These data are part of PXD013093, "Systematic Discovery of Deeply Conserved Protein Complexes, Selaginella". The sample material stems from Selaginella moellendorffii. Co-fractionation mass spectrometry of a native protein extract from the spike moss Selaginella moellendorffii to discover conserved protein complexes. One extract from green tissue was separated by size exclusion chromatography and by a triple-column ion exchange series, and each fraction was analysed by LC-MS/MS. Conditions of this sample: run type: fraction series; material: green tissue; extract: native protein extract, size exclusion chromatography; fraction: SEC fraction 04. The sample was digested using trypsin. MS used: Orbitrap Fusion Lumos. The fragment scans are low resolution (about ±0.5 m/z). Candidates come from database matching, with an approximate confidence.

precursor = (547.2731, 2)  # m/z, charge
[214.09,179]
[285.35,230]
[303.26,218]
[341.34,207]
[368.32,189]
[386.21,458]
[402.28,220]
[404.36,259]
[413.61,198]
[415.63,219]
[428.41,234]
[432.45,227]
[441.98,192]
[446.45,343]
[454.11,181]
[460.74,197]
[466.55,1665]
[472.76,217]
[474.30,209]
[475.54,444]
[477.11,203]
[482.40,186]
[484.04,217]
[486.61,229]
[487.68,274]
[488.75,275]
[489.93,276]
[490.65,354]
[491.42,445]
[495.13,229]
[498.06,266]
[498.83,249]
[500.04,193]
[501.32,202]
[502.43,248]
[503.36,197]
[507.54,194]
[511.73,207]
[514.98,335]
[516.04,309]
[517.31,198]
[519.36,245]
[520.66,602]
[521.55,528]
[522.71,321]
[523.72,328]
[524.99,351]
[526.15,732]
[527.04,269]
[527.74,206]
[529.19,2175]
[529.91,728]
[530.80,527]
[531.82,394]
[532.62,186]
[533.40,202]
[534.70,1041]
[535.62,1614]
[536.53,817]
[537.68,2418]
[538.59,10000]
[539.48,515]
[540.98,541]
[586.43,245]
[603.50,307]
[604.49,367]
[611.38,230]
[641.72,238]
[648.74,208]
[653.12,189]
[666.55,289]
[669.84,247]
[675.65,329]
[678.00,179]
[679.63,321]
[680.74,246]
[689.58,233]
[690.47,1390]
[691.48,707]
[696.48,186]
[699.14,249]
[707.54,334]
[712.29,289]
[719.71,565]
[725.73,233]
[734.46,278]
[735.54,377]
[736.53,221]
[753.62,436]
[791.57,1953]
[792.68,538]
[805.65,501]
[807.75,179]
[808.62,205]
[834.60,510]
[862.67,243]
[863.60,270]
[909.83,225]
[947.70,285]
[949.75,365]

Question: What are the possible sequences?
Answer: SGSATSIDDLK
Estimated probability: 0.99

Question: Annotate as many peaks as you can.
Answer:
precursor-H2O(2+) 538.59
y7 791.57
y9-H2O(2+) 466.55
y6 690.47
y7 iso1 792.68
b9 834.60
b6 491.42
b7 604.49
y9 949.75
y5 603.50
b10 947.70
b5 404.36
y8 862.67
b4-H2O 285.35
b4 303.26

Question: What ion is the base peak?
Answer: m/z 538.59 represents precursor-H2O(2+), namely the whole peptide after loss of water.

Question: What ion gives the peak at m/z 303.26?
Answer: At m/z 303.26: b4, corresponding to the first 4 residues (SGSA), charge 1+.

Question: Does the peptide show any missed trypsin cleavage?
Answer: No.